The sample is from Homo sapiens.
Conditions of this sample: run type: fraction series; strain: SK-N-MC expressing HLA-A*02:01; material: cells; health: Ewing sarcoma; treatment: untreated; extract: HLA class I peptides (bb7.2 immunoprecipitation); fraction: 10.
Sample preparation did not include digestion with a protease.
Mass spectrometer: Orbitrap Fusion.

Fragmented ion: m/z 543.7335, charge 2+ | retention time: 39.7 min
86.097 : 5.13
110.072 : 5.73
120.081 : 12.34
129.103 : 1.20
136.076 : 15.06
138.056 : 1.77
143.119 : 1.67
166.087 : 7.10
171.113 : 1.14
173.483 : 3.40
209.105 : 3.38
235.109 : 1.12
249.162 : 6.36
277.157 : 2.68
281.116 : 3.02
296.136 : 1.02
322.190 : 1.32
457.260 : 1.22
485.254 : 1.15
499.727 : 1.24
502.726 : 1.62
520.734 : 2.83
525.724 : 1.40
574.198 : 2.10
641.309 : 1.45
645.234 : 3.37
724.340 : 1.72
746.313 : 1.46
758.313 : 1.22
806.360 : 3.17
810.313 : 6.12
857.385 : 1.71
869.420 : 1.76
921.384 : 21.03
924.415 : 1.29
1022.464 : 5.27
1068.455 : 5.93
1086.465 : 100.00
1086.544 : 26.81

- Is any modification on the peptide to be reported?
  Yes, this peptide has oxidation on M7.

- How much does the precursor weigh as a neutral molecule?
  The value is 1085.452 Da, the product of (m/z − 1.00728) and 2.

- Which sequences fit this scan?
  1. YLAHSSM[Oxidation]DF	0.99

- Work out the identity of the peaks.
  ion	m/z
y1	166.087
y2	281.116
y7	810.313
b2	277.157
b4	485.254
b7	806.360
b8	921.384
y7-CH4SO	746.313
b6-H2O	641.309
b8-CH4SO	857.385
a2	249.162
a4	457.260
p	1086.465
internal AHS	296.136
internal LAH	322.190
Imm-L/I	86.097
Imm-H	110.072
Imm-F	120.081
Imm-Y	136.076

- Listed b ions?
  b2, b4, b7 and b8.